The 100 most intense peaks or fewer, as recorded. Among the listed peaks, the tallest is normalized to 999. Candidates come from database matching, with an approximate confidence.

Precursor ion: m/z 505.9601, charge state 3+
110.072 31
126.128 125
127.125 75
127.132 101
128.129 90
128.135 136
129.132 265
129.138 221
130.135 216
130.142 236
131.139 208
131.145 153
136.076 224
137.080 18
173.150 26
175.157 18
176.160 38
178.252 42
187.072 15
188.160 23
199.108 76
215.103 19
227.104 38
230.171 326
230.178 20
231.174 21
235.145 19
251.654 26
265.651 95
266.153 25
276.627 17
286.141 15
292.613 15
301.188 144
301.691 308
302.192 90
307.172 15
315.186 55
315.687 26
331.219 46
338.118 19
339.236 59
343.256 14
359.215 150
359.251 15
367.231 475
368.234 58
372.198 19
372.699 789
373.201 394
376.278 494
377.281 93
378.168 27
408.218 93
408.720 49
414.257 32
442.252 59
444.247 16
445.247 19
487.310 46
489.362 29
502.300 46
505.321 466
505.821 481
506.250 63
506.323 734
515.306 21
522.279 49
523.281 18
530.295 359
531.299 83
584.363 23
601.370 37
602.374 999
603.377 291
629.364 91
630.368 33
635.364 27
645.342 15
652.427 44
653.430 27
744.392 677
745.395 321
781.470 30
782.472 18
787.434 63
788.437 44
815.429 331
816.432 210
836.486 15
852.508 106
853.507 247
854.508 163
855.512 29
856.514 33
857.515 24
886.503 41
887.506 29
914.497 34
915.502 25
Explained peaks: 602.374 y3, 372.699 b4^2, 744.392 b4, 376.278 y1, 367.231 b1, 373.201 b4^2 isotope, 530.295 b2, 815.429 b5, 230.171 whole tag, 745.395 b4 isotope, 301.691 y3^2, 603.377 y3 isotope, 129.132 tag reporter, 130.142 tag reporter, 136.076 Y immonium, 129.138 tag reporter, 130.135 tag reporter, 816.432 b5 isotope, 131.139 tag reporter, 131.145 tag reporter, 128.135 tag reporter, 126.128 tag reporter, 127.132 tag reporter, 265.651 b2^2, 377.281 y1 isotope, 408.218 b5^2, 629.364 b3, 128.129 tag reporter, 302.192 y3^2 isotope, 531.299 b2 isotope, 199.108 int. PE-CO, 127.125 tag reporter, 787.434 a5, 339.236 a1, 368.234 b1 isotope, 315.186 b3^2, 408.720 b5^2 isotope, 487.310 y2-H2O, 502.300 a2, 788.437 a5 isotope, 886.503 a6, 227.104 int. PE, 601.370 a3, 914.497 b6, 630.368 b3 isotope, 110.072 H immonium, 887.506 a6 isotope, 378.168 int. YVD, 315.687 b3^2 isotope, 915.502 b6 isotope, 266.153 b2^2 isotope, 584.363 y3-H2O, 231.174 whole tag isotope, 215.103 int. VD, 137.080 Y immonium isotope, 187.072 int. DA, 286.141 int. VDA, 359.251 y1-NH3
Potential peptides:
1. [TMT6plex]-HYVDAVPEK[TMT6plex] (confidence 0.99)
Calculated monoisotopic mass: 1514.8499 Da
Error: +5.7 ppm
Share of listed intensity explained: 74%
Bond coverage: 7 of 8
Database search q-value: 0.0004
Protein: Proline--tRNA ligase (proS, B8FR28)
Species: Desulfitobacterium hafniense

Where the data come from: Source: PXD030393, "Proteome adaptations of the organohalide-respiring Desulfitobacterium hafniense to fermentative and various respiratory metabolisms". The biological material was derived from Desulfitobacterium hafniense DCB-2. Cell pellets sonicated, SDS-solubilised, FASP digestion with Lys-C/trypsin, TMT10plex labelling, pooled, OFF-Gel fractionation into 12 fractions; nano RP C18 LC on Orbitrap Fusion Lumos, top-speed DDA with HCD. Sample conditions: strain: DCB-2; material: cells; extract: OFF-Gel peptide fraction; fraction: 04. Cleavage enzyme: trypsin. Measured on Orbitrap Fusion Lumos (HCD).